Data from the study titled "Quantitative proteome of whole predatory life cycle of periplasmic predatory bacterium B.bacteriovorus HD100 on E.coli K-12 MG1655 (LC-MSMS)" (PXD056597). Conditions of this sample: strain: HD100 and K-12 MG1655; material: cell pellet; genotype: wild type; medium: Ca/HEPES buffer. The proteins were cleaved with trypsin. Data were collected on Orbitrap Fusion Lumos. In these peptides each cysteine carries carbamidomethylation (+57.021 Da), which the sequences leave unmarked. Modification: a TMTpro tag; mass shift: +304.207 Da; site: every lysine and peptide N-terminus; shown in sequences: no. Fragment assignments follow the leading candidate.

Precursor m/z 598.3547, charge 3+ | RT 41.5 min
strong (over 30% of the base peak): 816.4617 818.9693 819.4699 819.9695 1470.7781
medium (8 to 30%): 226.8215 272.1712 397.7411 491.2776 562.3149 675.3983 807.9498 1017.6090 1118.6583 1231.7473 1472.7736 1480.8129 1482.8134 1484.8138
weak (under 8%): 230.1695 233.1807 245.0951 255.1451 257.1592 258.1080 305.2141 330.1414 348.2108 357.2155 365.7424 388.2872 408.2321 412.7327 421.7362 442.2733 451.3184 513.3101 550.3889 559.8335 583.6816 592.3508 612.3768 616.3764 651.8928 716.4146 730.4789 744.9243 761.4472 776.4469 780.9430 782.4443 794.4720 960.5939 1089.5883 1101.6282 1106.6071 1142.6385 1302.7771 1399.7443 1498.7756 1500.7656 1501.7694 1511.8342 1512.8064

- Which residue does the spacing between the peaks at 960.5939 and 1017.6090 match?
  Peak-to-peak difference 57.0151; matches glycine (G), residue mass 57.0215.

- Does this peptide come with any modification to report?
  None.

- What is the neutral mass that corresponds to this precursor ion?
  It comes to 1792.042 Da, via (m/z − 1.00728) × 3.

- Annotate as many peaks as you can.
  255.15 is y2-NH3 | 272.17 is y2 | 305.21 is cleaved tag | 491.28 is b2 | 559.83 is y8++ | 562.31 is b3 | 592.35 is precursor-H2O+++ | 616.38 is y9++ | 651.89 is y10++ | 675.40 is b4 | 716.41 is y11++ | 761.45 is b10++ | 776.45 is b5 | 960.59 is y6 | 1017.61 is y7 | 1089.59 is b9 | 1101.63 is y8-NH3 | 1118.66 is y8 | 1231.75 is y9 | 1302.78 is y10

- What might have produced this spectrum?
  GEALTGGAQKPR
Confidence: 99%